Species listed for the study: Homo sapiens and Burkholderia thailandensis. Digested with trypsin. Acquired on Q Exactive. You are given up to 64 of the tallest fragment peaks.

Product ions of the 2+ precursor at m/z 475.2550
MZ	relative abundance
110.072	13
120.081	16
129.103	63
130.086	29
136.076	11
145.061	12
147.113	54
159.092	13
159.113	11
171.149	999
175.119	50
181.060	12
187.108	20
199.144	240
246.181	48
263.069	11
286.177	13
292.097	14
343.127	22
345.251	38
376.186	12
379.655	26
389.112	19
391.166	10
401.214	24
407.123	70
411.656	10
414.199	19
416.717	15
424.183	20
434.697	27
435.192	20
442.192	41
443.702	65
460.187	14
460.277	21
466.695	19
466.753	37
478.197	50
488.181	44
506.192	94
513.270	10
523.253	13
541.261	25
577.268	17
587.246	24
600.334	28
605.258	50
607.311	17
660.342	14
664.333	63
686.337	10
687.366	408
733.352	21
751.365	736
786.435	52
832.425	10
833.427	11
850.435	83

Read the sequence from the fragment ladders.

For the precursor at m/z 475.2550 in charge state 2+, the neutral mass is 948.495 Da.

Stepping through the y ions from the C-terminus, beginning from water plus a proton (19.018):
y1 147.113: +128.095 = K
y2 246.181: +99.068 = V
y3 345.251: +99.070 = V
y4 460.277: +115.026 = D
y5 607.311: +147.034 = M(+15.99)
y6 664.333: +57.022 = G
y7 751.365: +87.032 = S
y8 850.435: +99.070 = V
Taking the last y ion from MH+ leaves 99.07 = V

The b ions, taken from the N-terminus, build up from a proton (1.007):
b2 199.144: +198.137 = perhaps V + V
b3 286.177: +87.033 = S
b? 605.258: +319.081 = a gap of unknown composition
What is left from the last b ion to MH+ less water: 326.23 = a gap of unknown composition

Peptide: VVSGM(+15.99)DVVK | calculated mass: 948.495 Da.

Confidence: confident
Peak labels: y1-18 (129.103); y1-17 (130.086); int SG (145.061); y1 (147.113); int VS-28 (159.113); a2 (171.149); int VS (187.108); b2 (199.144); y2 (246.181); int M(+15.99)D (263.069); b3 (286.177); int SGM(+15.99) (292.097); y3 (345.251); y7(2+) (376.186); int VSGM(+15.99) (391.166); int SGM(+15.99)D (407.123); y8-18(2+) (416.717); y4 (460.277); b6-64 (541.261); a6 (577.268); b6-18 (587.246); y6-64 (600.334); b6 (605.258); y5 (607.311); y6 (664.333); y7-64 (687.366); y7-18 (733.352); y7 (751.365); y8-64 (786.435); y8-18 (832.425); y8-18+i (833.427); y8 (850.435)